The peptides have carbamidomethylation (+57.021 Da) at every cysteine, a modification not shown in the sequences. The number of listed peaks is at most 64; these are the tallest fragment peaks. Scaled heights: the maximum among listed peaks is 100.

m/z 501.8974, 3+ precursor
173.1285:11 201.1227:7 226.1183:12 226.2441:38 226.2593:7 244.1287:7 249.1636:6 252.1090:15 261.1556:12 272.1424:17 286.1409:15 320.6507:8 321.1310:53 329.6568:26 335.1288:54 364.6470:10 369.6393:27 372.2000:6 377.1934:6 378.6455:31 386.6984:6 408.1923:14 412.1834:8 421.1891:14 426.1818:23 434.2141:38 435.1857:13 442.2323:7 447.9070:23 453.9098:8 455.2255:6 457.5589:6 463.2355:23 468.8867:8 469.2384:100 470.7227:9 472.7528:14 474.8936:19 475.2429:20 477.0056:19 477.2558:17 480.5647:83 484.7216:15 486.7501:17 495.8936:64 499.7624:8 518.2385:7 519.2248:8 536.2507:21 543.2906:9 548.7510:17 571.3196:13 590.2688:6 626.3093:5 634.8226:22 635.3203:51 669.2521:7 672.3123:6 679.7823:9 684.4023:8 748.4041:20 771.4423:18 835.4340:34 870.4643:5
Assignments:
- y2, 261.1556
- y3, 408.1923
- y4, 536.2507
- y5, 635.3203
- y6, 748.4041
- y7, 835.4340
- y8²⁺, 486.7501
- y9²⁺, 543.2906
- b2, 252.1090
- b5, 669.2521
- b5²⁺, 335.1288
- b6²⁺, 378.6455
- b7²⁺, 435.1857
- b8²⁺, 484.7216
- b9²⁺, 548.7510
- y2-NH3, 244.1287
- y4-H2O, 518.2385
- y4-NH3, 519.2248
- y5-CH4SO, 571.3196
- y6-CH4SO, 684.4023
- y11-H3PO4²⁺, 634.8226
- b3-H3PO4, 321.1310
- b4-H3PO4, 434.2141
- b5-H3PO4²⁺, 286.1409
- b6-H3PO4²⁺, 329.6568
- b6-H2O²⁺, 369.6393
- b7-H2O²⁺, 426.1818
- b8-H3PO4, 870.4643
- b9-H3PO4²⁺, 499.7624
- precursor-H3PO4³⁺, 469.2384
- precursor-CH4SO³⁺, 480.5647
- precursor-H2O³⁺, 495.8936
- internal SL-CO, 173.1285
- internal SL, 201.1227
Peptide: HNS(+79.97)IHSLVQM(+15.99)NK
How sure: 99%
Modified residues: phosphorylation on S3 and oxidation on M10
Formula: C59H99N20O22PS
Monoisotopic mass: 1502.6701 Da
Precursor error: +0.2 ppm
Matched intensity: 70%
Neutral mass: 1502.670 Da
Stretches of unproven order: H1-N2, N11-K12

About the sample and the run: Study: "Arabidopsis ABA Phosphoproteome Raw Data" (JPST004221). The sample was prepared from Arabidopsis thaliana. Experimental condition: strain: Col-0; genotype: wild type; material: shoot; treatment: abscisic acid (ABA); dose: 50 µM; time: 90 min; extract: phosphopeptide enrichment (HAMMOC). Digestion: trypsin. The peptide ions were fragmented by HCD; the mass spectrometer was Q Exactive.